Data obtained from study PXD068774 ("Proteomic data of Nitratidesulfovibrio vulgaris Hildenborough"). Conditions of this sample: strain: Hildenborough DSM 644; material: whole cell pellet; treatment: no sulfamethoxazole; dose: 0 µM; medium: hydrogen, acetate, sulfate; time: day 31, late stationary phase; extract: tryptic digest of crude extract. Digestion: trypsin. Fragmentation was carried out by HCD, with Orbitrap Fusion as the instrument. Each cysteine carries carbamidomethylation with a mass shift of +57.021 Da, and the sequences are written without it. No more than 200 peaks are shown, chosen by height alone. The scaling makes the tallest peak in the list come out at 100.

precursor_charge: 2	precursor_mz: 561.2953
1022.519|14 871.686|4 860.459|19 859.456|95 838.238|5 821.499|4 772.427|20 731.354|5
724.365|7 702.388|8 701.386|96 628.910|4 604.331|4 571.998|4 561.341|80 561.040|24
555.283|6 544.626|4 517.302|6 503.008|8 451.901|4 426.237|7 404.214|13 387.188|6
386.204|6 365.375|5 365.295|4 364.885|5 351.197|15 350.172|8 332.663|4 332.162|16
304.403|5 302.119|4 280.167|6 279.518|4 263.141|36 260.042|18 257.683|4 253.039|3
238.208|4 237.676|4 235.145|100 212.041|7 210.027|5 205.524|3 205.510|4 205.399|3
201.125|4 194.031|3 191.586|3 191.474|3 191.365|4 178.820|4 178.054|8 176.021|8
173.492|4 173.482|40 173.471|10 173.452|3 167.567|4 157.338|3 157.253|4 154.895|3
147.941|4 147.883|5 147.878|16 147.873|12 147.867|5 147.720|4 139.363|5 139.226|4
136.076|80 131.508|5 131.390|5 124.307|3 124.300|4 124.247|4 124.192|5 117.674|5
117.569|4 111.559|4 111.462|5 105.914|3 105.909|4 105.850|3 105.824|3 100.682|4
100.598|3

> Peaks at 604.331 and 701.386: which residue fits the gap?
A difference of 97.055 is observed; it matches proline (P), residue mass 97.053.

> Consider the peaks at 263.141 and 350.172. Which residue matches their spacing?
Delta = 87.031; match: serine (S) (residue mass 87.032).

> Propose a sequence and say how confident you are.
VYSAPSIQEK
Certainty: almost certain, 99%

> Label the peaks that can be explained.
y3: 404.21
y4: 517.30
y5: 604.33
y6: 701.39
y6^2: 351.20
y7: 772.43
y8: 859.46
y9: 1022.52
b2: 263.14
b3: 350.17
y3-H2O: 386.20
y3-NH3: 387.19
b3-H2O: 332.16
a2: 235.15
int SI: 201.13
int PSIQ: 426.24
int PSIQE: 555.28
immonium Y: 136.08
y6 iso1: 702.39
y8 iso1: 860.46

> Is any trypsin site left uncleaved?
None.